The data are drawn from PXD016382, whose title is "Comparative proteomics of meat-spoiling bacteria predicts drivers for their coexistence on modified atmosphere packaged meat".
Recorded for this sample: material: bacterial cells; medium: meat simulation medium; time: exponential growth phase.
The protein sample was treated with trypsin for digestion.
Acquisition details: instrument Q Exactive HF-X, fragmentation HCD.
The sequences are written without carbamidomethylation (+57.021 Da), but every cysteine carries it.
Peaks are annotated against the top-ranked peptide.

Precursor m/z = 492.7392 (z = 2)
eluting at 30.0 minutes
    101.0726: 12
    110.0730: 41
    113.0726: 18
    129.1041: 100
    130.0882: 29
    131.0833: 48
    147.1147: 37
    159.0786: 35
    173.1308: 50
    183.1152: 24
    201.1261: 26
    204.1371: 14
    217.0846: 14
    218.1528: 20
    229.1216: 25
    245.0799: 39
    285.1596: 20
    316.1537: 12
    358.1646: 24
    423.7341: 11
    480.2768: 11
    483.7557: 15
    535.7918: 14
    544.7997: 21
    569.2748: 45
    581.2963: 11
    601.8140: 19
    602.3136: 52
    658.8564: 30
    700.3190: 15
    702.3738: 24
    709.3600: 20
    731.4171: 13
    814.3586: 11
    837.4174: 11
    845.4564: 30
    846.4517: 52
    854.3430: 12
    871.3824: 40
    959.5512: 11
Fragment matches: 569.2748: y5 | 700.3190: y6 | 814.3586: y7 | 871.3824: y8 | 285.1596: b3
Proposed peptide: IGNMGYSSR
Posterior probability: 0.90
Chemical formula: C40H65N13O14S | Monoisotopic mass: 983.4495 Da | Precursor error: +14.6 ppm | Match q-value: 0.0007 | Precursor neutral mass: 983.464 Da